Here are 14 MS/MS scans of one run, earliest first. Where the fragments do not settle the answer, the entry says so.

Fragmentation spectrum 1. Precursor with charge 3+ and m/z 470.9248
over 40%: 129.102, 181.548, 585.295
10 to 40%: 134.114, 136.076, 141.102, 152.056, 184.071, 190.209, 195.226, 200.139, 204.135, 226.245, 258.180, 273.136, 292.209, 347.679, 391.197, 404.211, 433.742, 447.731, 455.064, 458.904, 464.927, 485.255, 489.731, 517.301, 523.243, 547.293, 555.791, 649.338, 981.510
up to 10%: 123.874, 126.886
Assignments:
ion	m/z
y1-H2O	129.102
y10^2	585.295
y4	517.301
y8^2	485.255
y11^2	649.338
b7^2	391.197
y3	404.211
parent-H2O^3	464.927
b6^2	347.679
b8^2	447.731
Leading candidate: LKAEHDSILAE[Carbamidomethyl]K - about even; or LKAEHDSILAEK[Carbamidomethyl] - less likely
Positional isomers that this scan does not fully resolve.

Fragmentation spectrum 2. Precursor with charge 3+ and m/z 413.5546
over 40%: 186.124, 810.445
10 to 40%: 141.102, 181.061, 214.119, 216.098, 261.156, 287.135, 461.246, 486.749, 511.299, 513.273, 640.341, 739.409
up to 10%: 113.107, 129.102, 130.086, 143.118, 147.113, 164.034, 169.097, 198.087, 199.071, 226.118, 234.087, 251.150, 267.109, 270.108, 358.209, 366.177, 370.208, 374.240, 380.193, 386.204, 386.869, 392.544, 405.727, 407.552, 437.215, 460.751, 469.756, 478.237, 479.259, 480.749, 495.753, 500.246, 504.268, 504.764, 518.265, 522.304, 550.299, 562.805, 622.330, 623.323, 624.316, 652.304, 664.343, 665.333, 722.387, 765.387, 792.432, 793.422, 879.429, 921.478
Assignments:
ion	m/z
a2	186.124
y7	810.445
y9^2	513.273
internal SQ	216.098
y5	640.341
internal SQA	287.135
y6	739.409
y8-NH3^2	461.246
b2	214.119
y2	261.156
y4	511.299
y7^2	405.727
y8-H2O^2	460.751
y1-H2O	129.102
y3	374.240
y1	147.113
internal AVEH	437.215
y7-NH3	793.422
y8^2	469.756
y5-H2O	622.330
internal VEH	366.177
y9-NH3^2	504.764
y7-H2O	792.432
y1-NH3	130.086
internal EHI	380.193
internal EH	267.109
internal SQ-H2O	198.087
internal VEHI	479.259
internal VSQA	386.204
y6^2	370.208
y9-H2O^2	504.268
y10^2	562.805
internal HI	251.150
b5	500.246
y8-NH3	921.478
parent-H2O^3	407.552
b9-H2O^2	480.749
y6-NH3	722.387
Leading candidate: [Carbamidomethyl]-GVSQAVEHINK - highly likely
Modifications: carbamidomethylation on the N-terminus
Explained intensity: 78%
Cleavages seen: 10 of 10
Order not shown by the fragments: none

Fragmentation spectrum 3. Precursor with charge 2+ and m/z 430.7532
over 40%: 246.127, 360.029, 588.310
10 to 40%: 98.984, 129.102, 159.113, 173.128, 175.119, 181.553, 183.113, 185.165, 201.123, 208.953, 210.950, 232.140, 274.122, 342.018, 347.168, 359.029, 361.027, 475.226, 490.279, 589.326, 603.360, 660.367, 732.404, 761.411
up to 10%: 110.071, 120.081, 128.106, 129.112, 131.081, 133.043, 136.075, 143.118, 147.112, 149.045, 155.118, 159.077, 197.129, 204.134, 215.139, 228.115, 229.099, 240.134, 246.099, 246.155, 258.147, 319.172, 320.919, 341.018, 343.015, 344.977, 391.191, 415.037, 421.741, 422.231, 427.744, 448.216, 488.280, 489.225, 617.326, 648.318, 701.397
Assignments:
ion	m/z
y5	603.360
y6	732.404
y4	490.279
y1	175.119
b5	589.326
b2-H2O	240.134
Imm-F	120.081
b2	258.147
parent-H2O^2	421.741
Imm-R	129.112
Leading candidate: KEIAFPR - more likely than not

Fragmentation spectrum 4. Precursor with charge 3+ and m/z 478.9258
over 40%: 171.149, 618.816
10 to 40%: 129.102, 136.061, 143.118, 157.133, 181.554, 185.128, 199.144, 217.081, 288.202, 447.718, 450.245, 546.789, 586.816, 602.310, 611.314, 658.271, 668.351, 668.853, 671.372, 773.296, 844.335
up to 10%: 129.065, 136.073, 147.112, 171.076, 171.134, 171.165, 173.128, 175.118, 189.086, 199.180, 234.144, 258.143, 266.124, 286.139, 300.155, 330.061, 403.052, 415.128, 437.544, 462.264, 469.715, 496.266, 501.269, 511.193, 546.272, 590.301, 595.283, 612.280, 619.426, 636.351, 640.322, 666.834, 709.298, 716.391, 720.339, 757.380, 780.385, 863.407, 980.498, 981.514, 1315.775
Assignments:
ion	m/z
y11^2	618.816
a2	171.149
y11-CH4SO^2	586.816
y12^2+i	668.853
y12^2	668.351
b2	199.144
y1-H2O	129.102
y8	980.498
y1	147.112
y6	780.385
y10^2	590.301
y9-NH3^2	546.272
y12-CH4SO^2	636.351
y6-CH4SO	716.391
y2	234.144
internal SLK[Carbamidomethyl]D	501.269
y5	595.283
Leading candidate: VVGAQSLK[Carbamidomethyl]DM[Oxidation]VSK - more likely than not; or VVGAQSLKD[Carbamidomethyl]M[Oxidation]VSK - less likely
Positional isomers that this scan does not fully resolve.

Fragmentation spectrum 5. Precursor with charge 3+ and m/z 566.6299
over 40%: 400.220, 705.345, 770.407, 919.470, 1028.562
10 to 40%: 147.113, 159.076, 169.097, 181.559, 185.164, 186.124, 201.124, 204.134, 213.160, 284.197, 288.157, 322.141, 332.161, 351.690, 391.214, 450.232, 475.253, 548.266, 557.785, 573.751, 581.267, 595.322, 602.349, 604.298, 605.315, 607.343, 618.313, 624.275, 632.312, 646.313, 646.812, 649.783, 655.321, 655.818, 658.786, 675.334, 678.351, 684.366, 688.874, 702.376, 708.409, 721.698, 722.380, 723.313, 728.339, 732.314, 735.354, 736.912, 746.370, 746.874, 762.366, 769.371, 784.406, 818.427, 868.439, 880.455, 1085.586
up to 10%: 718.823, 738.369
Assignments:
ion	m/z
y13^2	770.407
y4-H2O	400.220
y10	1028.562
y7	705.345
b2	159.076
y11^2	607.343
y12^2	688.874
b11-NH3^2	632.312
y6	618.313
y2-NH3	201.124
y8	818.427
b7	880.455
b3	322.141
y1	147.113
Leading candidate: SAYYK[Carbamidomethyl]PLLSAEEAAK - more likely than not

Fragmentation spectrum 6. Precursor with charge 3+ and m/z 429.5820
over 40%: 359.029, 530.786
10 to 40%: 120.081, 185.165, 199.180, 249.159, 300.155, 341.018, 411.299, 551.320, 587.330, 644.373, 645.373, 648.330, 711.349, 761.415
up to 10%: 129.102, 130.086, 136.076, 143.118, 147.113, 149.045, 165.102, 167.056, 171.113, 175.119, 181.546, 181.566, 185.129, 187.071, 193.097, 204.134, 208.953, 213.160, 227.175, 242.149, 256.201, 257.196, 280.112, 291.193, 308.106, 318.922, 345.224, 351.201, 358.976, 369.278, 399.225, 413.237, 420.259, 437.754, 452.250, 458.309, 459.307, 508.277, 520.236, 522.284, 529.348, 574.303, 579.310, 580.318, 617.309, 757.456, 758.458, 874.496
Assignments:
ion	m/z
y9^2	530.786
a2	199.180
y10^2	587.330
y6	761.415
internal LGE	300.155
y5	648.330
y7^2	437.754
y1	147.113
y1-H2O	129.102
b2	227.175
y7	874.496
y4	520.236
y1-NH3	130.086
a3	256.201
b4	413.237
Leading candidate: LLGELLKD[Carbamidomethyl]NSK - about even; or LLGELLK[Carbamidomethyl]DNSK - less likely
Positional isomers that this scan does not fully resolve.

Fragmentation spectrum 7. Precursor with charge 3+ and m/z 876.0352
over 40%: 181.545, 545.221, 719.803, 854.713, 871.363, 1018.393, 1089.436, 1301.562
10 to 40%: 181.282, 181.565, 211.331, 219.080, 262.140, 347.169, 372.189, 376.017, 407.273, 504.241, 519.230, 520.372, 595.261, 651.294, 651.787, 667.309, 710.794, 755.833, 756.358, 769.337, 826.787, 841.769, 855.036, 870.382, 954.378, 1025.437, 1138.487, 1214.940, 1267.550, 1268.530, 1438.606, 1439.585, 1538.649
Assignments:
ion	m/z
y9	1089.436
y9^2	545.221
b13^2	719.803
y8	1018.393
y4	504.241
b13	1438.606
y5	667.309
b13-H2O^2	710.794
y12^2	651.787
y2	262.140
b10	1267.550
b16^2	870.382
b9	1138.487
b14^2	769.337
y3-H2O	372.189
Leading candidate: VTYM[Oxidation]VHDFEEGGGVAMGM[Dioxidation]YNQDK - less likely; or VTYM[Oxidation]VHDFEEGGGVAM[Dioxidation]GMYNQDK - less likely
Positional isomers that this scan does not fully resolve.

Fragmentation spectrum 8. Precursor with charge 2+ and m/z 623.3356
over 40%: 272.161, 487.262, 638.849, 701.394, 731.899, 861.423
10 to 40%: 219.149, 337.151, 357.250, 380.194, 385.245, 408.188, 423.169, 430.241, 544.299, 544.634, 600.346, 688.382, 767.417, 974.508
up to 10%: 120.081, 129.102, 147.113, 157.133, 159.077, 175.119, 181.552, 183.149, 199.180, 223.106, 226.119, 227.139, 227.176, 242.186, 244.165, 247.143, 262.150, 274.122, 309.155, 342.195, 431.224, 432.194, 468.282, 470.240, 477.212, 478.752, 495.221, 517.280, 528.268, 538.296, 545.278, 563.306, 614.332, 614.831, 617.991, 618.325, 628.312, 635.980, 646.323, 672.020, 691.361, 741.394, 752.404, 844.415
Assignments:
ion	m/z
y8	861.423
y5	487.262
b3	272.161
y7	701.394
y9	974.508
y6	600.346
y4	430.241
b4	385.245
y10^2	544.299
a4	357.250
internal IC[Carbamidomethyl]	274.122
b5	545.278
b7-H2O	741.394
internal C[Carbamidomethyl]TIG	432.194
internal II-CO	199.180
y9-H2O^2	478.752
b6	646.323
a6	618.325
b6-H2O	628.312
y7-H2O^2	342.195
parent-H2O^2+i	614.831
y1	175.119
b2	159.077
y5-NH3	470.240
a3	244.165
a5	517.280
parent-H2O^2	614.332
internal GPA	226.119
y2	262.150
internal II	227.176
Leading candidate: TGIIC[Carbamidomethyl]TIGPASR - almost certain
Modifications: carbamidomethylation on C5
Explained intensity: 64%
Cleavages seen: 9 of 11
Species: Mus musculus
Order not shown by the fragments: T1-G2, P9-A10

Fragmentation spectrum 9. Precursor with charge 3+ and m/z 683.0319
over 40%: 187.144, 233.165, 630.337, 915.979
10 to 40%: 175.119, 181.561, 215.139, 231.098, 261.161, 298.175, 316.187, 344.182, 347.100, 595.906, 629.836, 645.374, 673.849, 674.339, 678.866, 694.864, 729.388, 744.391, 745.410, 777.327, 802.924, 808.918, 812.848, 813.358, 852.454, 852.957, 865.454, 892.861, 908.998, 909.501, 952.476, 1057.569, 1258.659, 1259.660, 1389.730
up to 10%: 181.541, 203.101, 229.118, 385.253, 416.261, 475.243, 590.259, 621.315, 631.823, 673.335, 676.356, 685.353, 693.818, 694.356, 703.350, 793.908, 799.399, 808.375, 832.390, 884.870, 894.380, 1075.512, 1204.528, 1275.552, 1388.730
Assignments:
ion	m/z
y14^2	802.924
b3	344.182
y16^2+i	909.501
y15^2+i	852.957
b2	231.098
y15^2	852.454
y13^2	729.388
y16^2	908.998
a3	316.187
y12^2	678.866
y1	175.119
a2	203.101
y4	416.261
Leading candidate: TEIVFTGEK[Carbamidomethyl]EQLAQAVAR - less likely; or TEIVFTGEKE[Carbamidomethyl]QLAQAVAR - less likely; or TEIVFTGE[Carbamidomethyl]KEQLAQAVAR - less likely
Positional isomers that this scan does not fully resolve.

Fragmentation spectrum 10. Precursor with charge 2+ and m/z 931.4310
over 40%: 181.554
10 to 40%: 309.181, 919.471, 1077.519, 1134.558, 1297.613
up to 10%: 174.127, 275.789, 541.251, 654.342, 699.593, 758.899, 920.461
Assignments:
ion	m/z
y8	919.471
y11	1134.558
y12	1297.613
y10	1077.519
Leading candidate: SVAC[Carbamidomethyl]FYGGTPYGGQIER - highly likely
Modifications: carbamidomethylation on C4
Explained intensity: 32%
Cleavages seen: 4 of 16
Species: Mus musculus
Order not shown by the fragments: S1-F5, G8-T9, P10-R17

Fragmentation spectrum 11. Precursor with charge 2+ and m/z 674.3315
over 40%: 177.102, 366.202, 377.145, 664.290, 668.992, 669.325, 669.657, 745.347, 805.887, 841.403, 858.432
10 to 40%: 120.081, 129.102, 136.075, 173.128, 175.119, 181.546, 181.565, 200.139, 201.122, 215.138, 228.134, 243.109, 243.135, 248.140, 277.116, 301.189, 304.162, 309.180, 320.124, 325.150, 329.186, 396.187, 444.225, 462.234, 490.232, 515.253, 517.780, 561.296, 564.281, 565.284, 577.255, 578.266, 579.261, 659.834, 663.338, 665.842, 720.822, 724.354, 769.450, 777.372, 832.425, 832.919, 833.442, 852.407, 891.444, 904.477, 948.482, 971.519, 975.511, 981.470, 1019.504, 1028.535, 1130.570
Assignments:
ion	m/z
y8	858.432
b3	377.145
a1	177.102
y8-NH3	841.403
y7	745.347
b2	320.124
y10	1028.535
b4	490.232
Imm-F	120.081
a4	462.234
y9	971.519
y1	175.119
y5	515.253
Leading candidate: [Carbamidomethyl]-FDGILTEGEGPR - more likely than not; or FD[Carbamidomethyl]GILTEGEGPR - less likely
Positional isomers that this scan does not fully resolve.

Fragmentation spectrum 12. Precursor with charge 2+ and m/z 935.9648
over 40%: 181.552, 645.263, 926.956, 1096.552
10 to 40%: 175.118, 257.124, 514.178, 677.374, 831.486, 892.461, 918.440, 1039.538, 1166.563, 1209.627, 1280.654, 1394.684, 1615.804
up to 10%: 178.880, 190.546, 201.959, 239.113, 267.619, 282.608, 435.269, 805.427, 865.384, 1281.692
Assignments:
ion	m/z
y10	1096.552
parent-H2O^2	926.956
b6-NH3	645.263
y8	892.461
y11	1209.627
y9	1039.538
y6	677.374
y12	1280.654
b2	257.124
y1	175.118
y7	805.427
y3	435.269
b2-H2O	239.113
Leading candidate: QQGYNAIGFSQGGQFLR - almost certain
Modifications: none
Explained intensity: 66%
Cleavages seen: 10 of 16
Species: Mus musculus
Order not shown by the fragments: G3-N5, G12-Q14, F15-L16

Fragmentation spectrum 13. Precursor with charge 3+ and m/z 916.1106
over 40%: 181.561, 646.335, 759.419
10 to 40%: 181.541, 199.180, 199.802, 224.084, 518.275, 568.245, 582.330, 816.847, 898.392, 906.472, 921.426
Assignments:
ion	m/z
y6	646.335
y7	759.419
y8	906.472
y4	518.275
a2	199.180
Leading candidate: LLESLQENHFQEDEQFLGAVM[Oxidation]PR - less likely; or LLESLQENHFQEDEQFLGAVMP[Oxidation]R - less likely
Positional isomers that this scan does not fully resolve.

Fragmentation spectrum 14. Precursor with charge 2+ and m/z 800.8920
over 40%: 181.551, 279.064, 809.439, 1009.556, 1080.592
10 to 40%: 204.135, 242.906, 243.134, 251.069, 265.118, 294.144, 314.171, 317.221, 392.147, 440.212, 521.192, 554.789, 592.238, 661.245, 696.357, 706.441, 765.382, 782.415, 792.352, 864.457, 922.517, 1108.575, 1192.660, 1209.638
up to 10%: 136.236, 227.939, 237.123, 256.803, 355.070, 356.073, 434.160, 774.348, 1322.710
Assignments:
ion	m/z
b2	279.064
y7	809.439
y10	1080.592
y9	1009.556
b3	392.147
y11	1209.638
internal TY	265.118
y8	922.517
y6	696.357
b4	521.192
y2	204.135
a2	251.069
b7	792.352
internal LE	243.134
b6-H2O	661.245
y3	317.221
internal LEA	314.171
internal TY-CO	237.123
y12	1322.710
Leading candidate: DM[Dioxidation]LEASILDTYLGK - highly likely
Modifications: dioxidation on M2
Explained intensity: 58%
Cleavages seen: 9 of 13
Order not shown by the fragments: D1-M2, D9-Y11, G13-K14

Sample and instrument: The sample is from Mus musculus. Sample details: strain: immortalized bone-marrow-derived macrophages (iBMDM); material: cells; genotype: wild type; treatment: Pam3CSK4 priming then transfected Kdo2-lipid A (double stimulation); time: 6 h priming then 24 h transfection. Digested with trypsin. Spectra from LTQ Orbitrap Elite, fragmentation method HCD.